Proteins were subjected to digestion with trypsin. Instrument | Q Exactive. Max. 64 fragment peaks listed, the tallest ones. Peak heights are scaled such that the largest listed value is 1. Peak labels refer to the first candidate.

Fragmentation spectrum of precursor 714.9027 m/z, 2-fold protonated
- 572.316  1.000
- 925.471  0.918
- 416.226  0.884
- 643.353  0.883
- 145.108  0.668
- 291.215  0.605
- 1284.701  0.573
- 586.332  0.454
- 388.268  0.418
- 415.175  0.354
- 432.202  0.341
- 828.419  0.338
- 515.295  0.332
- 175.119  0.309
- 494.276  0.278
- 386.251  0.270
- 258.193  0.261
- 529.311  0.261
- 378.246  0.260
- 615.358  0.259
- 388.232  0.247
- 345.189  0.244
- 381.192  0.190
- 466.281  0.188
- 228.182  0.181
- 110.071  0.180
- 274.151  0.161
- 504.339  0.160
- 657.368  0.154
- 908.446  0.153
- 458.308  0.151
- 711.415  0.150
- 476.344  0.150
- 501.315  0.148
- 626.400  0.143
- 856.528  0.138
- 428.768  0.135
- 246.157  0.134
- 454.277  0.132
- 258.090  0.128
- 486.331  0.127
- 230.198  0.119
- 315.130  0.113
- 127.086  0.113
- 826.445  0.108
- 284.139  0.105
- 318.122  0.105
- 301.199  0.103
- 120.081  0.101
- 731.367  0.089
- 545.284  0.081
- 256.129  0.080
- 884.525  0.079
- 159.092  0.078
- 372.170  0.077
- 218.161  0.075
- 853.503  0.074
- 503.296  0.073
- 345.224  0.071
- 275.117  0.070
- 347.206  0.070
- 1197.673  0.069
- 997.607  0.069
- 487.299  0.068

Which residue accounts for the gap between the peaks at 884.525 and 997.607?
Difference 113.082, in line with leucine or isoleucine (L/I) (residue mass 113.084).

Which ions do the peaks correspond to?
y(1) = 175.119, y(3) = 432.202, y(4) = 545.284, y(5) = 731.367, y(6) = 828.419, y(7) = 925.471, y(8) = 1197.673, b(2) = 504.339, b(5) = 884.525, b(6) = 997.607, y(2)-NH3 = 318.122, y(3)-NH3 = 415.175, y(7)-NH3 = 908.446, b(2)-H2O = 486.331, a(2) = 476.344, a(5) = 856.528, int(PPW) = 381.192, int(PPWI) = 494.276, immonium W = 159.092, cleaved tag = 145.108

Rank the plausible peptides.
[iTRAQ4plex]-SK[iTRAQ4plex]PPWIPC[Carbamidomethyl]R
Confidence in the match: 0.99